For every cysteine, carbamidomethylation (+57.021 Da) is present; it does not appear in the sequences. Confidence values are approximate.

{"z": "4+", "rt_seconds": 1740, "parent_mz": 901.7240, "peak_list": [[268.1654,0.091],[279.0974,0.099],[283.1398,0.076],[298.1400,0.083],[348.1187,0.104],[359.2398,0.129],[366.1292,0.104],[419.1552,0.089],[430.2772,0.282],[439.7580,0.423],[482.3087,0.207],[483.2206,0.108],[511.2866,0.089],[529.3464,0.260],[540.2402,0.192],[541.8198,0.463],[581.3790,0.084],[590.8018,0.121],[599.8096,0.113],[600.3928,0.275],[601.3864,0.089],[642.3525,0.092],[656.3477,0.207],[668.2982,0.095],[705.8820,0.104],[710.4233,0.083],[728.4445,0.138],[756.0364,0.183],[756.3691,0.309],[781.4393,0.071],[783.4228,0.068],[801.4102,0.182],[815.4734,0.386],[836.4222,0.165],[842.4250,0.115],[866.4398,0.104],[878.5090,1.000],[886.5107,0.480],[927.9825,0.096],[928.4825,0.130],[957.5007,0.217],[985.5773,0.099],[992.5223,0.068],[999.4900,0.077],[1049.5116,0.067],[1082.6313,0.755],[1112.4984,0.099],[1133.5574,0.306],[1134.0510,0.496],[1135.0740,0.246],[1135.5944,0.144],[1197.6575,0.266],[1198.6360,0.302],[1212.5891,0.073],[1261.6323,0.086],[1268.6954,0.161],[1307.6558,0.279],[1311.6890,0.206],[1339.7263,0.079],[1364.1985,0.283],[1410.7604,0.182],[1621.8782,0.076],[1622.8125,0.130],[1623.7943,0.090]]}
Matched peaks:
- internal PVA, 268.1654
- internal QGP, 283.1398
- y3, 359.2398
- y4, 430.2772
- internal PQAAD, 483.2206
- internal PSGLVG, 511.2866
- y5, 529.3464
- y11(2+), 541.8198
- b12-H2O(2+), 590.8018
- b12(2+), 599.8096
- b13(2+), 656.3477
- b14(2+), 705.8820
- y7, 728.4445
- b7, 801.4102
- y8, 815.4734
- y9, 886.5107
- b19(2+), 927.9825
- b19(2+) isotope, 928.4825
- b9, 957.5007
- y10, 985.5773
- y11, 1082.6313
- y12, 1197.6575
- b26(2+), 1261.6323
- y13, 1268.6954
- b13, 1311.6890
- y14, 1339.7263
- b14, 1410.7604
- y17, 1621.8782
Candidates, best first:
* VDRTESLVGPSGLVGSSNVQGPQAADPVASQAVAIAR | 99%
Modified residues: none; Chemical formula: C152H255N47O54; Monoisotopic mass: 3602.8653 Da; Intensity explained: 45%; Bonds covered: 18 of 36; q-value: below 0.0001; Source protein: Uncharacterized protein (MXAN_2436, Q1D9L7); Position in protein: 36-72; Organism: Myxococcus xanthus

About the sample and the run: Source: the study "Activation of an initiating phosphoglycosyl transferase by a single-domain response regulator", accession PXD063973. Origin (species): Myxococcus xanthus DK 1622. Sample details: strain: DK1622 background; material: cells. Enzymatic digestion was performed using trypsin. Precursors were fragmented using HCD; instrument: Orbitrap Exploris 480.